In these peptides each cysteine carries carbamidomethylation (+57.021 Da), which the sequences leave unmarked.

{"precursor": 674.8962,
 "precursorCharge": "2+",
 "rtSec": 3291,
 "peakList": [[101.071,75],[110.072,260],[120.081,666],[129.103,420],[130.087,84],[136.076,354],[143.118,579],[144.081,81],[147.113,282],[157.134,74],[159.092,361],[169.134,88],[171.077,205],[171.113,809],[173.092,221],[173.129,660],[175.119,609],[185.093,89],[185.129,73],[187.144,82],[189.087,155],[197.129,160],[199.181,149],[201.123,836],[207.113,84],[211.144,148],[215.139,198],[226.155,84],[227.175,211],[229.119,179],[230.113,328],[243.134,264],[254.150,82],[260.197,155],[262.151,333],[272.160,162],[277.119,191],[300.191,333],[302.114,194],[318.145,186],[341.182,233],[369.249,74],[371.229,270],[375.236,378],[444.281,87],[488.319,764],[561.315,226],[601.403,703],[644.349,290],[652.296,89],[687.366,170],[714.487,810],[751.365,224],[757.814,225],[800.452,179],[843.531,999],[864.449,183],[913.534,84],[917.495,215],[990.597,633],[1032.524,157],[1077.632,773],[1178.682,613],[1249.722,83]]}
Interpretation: VATSFELIIISR (0.99)
Theoretical neutral mass: 1347.7762 Da; Matched intensity: 65%; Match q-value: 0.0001; Species: Homo sapiens; Order not shown by the fragments: none
Labelled peaks:
- F immonium, 120.081
- a2, 143.118
- internal TS-H2O, 171.077
- b2, 171.113
- internal AT, 173.092
- internal IS-CO, 173.129
- y1, 175.119
- internal TS, 189.087
- internal LI-CO, 199.181
- internal IS, 201.123
- internal EL-CO, 215.139
- internal LI, 227.175
- internal EL, 243.134
- b3-H2O, 254.150
- y2, 262.151
- b3, 272.160
- internal FE, 277.119
- b4-H2O, 341.182
- y3, 375.236
- y4, 488.319
- y5, 601.403
- y6, 714.487
- y7, 843.531
- y8, 990.597
- y9, 1077.632
- y10, 1178.682
- y11, 1249.722

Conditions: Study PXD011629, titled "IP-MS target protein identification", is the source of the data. Sample conditions: material: SDS-PAGE gel band of immunoprecipitate; treatment: immunoprecipitation with monoclonal antibody; extract: antibody pull-down, in-gel digest. Digestion enzyme: trypsin. Fragmentation mode: HCD.